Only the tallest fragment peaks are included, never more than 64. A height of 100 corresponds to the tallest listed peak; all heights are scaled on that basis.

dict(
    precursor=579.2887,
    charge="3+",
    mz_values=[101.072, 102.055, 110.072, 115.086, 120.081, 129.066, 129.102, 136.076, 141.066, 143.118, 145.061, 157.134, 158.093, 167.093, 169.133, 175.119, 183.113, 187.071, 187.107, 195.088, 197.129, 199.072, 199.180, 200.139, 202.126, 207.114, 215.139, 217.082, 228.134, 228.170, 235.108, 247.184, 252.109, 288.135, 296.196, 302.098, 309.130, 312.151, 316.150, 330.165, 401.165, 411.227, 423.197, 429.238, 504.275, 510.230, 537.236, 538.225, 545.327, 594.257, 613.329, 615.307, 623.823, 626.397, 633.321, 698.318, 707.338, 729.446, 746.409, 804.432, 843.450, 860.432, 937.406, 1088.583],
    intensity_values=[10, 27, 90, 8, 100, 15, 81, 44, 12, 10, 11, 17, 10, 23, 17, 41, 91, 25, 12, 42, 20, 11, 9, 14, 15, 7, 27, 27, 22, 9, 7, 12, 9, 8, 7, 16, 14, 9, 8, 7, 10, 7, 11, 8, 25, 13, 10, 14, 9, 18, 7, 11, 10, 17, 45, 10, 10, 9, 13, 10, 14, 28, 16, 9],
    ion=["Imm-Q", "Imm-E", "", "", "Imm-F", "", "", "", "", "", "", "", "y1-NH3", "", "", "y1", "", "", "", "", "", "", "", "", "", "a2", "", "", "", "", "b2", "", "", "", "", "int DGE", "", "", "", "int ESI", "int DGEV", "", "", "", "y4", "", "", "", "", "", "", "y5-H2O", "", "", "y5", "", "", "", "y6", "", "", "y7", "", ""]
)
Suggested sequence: FSDGEVQINIEESIR
Probability correct: 90%
PTMs: none | Molecular formula: C74H118N20O28 | Precursor error: +1.1 ppm | Bonds covered: 6 of 14 | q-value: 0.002 | From protein: Ribose-phosphate pyrophosphokinase (prs, P14193) | Protein positions: 41-55 | Species: Bacillus subtilis | Precursor neutral mass: 1734.844 Da

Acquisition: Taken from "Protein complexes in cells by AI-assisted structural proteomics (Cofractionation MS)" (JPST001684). Sample source (organism): Bacillus subtilis subsp. subtilis str. 168. Recorded for this sample: strain: 168. Proteolysis was carried out with trypsin. The mass spectrometer used for acquisition was Q Exactive.